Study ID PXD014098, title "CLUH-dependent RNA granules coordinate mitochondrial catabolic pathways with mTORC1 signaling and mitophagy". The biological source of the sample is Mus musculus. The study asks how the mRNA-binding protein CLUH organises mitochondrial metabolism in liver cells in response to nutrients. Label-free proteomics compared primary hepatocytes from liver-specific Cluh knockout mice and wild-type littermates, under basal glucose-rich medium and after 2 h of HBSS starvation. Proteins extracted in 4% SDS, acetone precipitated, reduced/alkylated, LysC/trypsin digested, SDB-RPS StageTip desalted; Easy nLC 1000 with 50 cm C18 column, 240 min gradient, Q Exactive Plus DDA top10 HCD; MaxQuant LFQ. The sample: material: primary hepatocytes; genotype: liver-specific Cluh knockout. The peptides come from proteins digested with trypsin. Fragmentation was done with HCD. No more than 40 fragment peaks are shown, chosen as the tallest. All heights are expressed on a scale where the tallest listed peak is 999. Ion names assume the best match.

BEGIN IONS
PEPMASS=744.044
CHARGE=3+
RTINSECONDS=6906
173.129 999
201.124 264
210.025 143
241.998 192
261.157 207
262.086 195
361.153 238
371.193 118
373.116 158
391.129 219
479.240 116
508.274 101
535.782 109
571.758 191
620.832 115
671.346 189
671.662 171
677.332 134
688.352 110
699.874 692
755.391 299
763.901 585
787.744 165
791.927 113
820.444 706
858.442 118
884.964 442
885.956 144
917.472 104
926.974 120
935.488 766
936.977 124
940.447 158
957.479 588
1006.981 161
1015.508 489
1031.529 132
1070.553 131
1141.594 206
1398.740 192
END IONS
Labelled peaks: y2 +NK (261.157), y8 (957.479), y8 2+ (479.240), y9 +I (1070.553), y9 2+ (535.782), y10 +A (1141.594), y11 2+ +V (620.832), y13 +GT (1398.740), y13 2+ (699.874), y15 2+ +LQ (820.444), y16 2+ +E (884.964), y17 2+ +T (935.488), y18 2+ +C(+57.02) (1015.508), b2 +SL (201.124), b3 +C(+57.02) (361.153), b14 2+ (763.901), y8-NH3 (940.447), y17-NH3 2+ (926.974), y18-NH3 2+ (1006.981), b14-NH3 2+ (755.391), a2 (173.129), internal C(+57.02)T (262.086), internal ELQ (371.193), internal C(+57.02)TE-H2O (373.116), internal C(+57.02)TE (391.129)
ID: SLC(+57.02)TELQGTVAIPRNAEENK
Confidence in the match: 99%
Chemical formula: C92H156N28O34S
Calculated mass: 2229.1059 Da
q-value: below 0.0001
Order not shown by the fragments: S1-L2, L6-Q7, G8-T9, P13-R14, N15-E18, N19-K20